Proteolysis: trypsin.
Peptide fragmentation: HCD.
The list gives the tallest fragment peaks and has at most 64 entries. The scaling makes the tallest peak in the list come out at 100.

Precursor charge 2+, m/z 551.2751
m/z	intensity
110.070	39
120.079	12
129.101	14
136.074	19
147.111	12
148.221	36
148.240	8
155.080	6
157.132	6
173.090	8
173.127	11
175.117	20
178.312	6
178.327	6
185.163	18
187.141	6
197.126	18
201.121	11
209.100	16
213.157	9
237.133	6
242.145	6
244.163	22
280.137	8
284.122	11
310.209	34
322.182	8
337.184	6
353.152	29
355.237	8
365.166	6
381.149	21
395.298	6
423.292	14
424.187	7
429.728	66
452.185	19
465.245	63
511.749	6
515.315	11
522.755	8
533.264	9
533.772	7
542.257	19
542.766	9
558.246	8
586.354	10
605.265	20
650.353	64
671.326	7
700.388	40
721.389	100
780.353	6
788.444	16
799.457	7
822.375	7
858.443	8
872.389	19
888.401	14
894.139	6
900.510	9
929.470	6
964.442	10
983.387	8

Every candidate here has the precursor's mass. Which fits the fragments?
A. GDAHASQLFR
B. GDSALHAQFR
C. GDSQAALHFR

GDAHASQLFR, candidate A. Matching the b and y ions to the spectrum gives 11 for A, 5 for B and 5 for C.

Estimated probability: 99%
Ion assignments: y1 175.117, y2 322.182, y5 650.353, y6 721.389, y7 858.443, y7 2+ 429.728, y8 2+ 465.245, y9 2+ 522.755, b4 381.149, b5 452.185, b8 780.353, a4 353.152, a5 424.187, int(AH) 209.100, int(QL) 242.145, int(AHA) 280.137, imm(H) 110.070, imm(F) 120.079